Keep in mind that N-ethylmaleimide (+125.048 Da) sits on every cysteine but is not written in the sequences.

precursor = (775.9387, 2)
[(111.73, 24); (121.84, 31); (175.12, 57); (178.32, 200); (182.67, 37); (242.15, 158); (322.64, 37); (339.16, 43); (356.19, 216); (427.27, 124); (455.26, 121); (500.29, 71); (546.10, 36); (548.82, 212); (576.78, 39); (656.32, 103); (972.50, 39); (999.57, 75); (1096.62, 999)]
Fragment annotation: y1 = 175.12, y9 = 999.57, y9(2+) = 500.29, y10 = 1096.62, y10(2+) = 548.82, b2 = 242.15, b3 = 356.19, b4 = 455.26, b3-NH3 = 339.16, a4 = 427.27
Possible identities:
- LQNVPPPMSSLVLR | 90%
Theoretical neutral mass: 1549.8650 Da
Precursor mass error: -1.4 ppm
Bonds covered: 5 of 13
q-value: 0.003
Residues the ladder does not order: L1-Q2, P6-L13

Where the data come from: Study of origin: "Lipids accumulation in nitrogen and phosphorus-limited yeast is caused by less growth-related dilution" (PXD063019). The study covers Yarrowia lipolytica and Rhodotorula toruloides. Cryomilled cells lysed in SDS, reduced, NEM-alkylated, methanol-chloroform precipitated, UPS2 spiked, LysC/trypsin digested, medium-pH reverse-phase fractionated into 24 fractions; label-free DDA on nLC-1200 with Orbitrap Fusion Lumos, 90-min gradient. Conditions of this sample: strain: IFO0880; material: cells; method: label-free data-dependent acquisition, Orbitrap Fusion Lumos. The sample was digested using trypsin. For these spectra the fragmentation method was HCD.